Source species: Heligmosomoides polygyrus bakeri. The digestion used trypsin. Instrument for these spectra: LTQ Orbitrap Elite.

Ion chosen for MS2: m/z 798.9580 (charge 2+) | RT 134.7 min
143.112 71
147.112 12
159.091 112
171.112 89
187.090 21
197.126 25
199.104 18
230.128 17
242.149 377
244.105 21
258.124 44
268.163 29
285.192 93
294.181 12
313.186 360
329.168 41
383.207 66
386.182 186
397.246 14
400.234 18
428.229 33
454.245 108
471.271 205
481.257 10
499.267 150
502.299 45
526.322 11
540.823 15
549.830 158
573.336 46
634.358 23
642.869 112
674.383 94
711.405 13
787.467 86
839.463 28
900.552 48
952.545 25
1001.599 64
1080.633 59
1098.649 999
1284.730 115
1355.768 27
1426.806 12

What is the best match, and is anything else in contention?
GIAAWPTLLTANQLK, probability 99%

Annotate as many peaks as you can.
y1 147.112 | y4 502.299 | y5 573.336 | y6 674.383 | y7 787.467 | y8 900.552 | y9 1001.599 | y10 1098.649 | y10²⁺ 549.830 | y11 1284.730 | y11²⁺ 642.869 | y12 1355.768 | y13 1426.806 | b2 171.112 | b3 242.149 | b4 313.186 | b5 499.267 | y10-H2O 1080.633 | y10-H2O²⁺ 540.823 | y11-NH3²⁺ 634.358 | b5-H2O 481.257 | a4 285.192 | a5 471.271 | internal-AW-CO 230.128 | internal-AW 258.124 | internal-PTLLT 526.322 | W immonium 159.091